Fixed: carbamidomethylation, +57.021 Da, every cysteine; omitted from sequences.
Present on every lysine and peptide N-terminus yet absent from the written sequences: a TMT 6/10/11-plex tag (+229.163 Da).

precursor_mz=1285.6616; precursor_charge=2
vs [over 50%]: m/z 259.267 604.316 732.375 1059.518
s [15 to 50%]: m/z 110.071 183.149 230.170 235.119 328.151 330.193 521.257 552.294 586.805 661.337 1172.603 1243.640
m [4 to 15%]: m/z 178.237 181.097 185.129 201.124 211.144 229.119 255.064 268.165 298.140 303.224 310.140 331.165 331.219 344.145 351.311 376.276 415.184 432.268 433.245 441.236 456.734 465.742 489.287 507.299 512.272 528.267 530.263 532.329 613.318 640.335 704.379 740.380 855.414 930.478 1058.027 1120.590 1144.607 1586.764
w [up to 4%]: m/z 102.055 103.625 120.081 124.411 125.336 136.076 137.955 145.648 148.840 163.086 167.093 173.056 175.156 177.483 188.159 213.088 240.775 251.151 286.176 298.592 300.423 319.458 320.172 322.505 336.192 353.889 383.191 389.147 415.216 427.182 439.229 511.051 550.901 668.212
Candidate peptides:
1. TTGN(deam)GAPTELAIDDITSLHPLGF (confidence 99%)
Chemical formula: C111[13C]4H181N26[15N]O39; Monoisotopic mass: 2569.3115 Da; Mass error: -1.1 ppm; Intensity explained: 63%; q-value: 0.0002; From protein: Spore coat protein O (cotO, O31622); Position in protein: 205-227; Protein's organism: Bacillus subtilis; Observed mass: 2569.309 Da; Order not shown by the fragments: P7-T8, I12-H19, L21-F23
Peak labels: 102.055 -> E immonium, 110.071 -> H immonium, 120.081 -> F immonium, 173.056 -> internal GN(deam), 183.149 -> internal PL-28, 185.129 -> internal LA, 201.124 -> internal SL, 211.144 -> internal PL, 229.119 -> internal ID, 230.170 -> whole tag, 235.119 -> internal HP, 251.151 -> internal LH, 268.165 -> internal PLG, 303.224 -> a1, 310.140 -> internal PTE-18, 328.151 -> internal PTE, 331.219 -> b1, 336.192 -> y3, 344.145 -> internal IDD, 415.184 -> internal AIDD, 432.268 -> b2, 433.245 -> y4, 439.229 -> internal TSLH, 441.236 -> internal PTEL, 489.287 -> b3, 512.272 -> internal PTELA, 604.316 -> b4, 661.337 -> b5, 704.379 -> a6, 732.375 -> b6, 930.478 -> b8, 1059.518 -> b9, 1144.607 -> a10, 1172.603 -> b10, 1243.640 -> b11

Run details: Sample organism: Bacillus subtilis PY79. Recorded for this sample: strain: PY79; material: mature spores; extract: high pH reversed-phase peptide fraction; fraction: 3. Proteolysis was carried out with trypsin. The instrument was Orbitrap Fusion.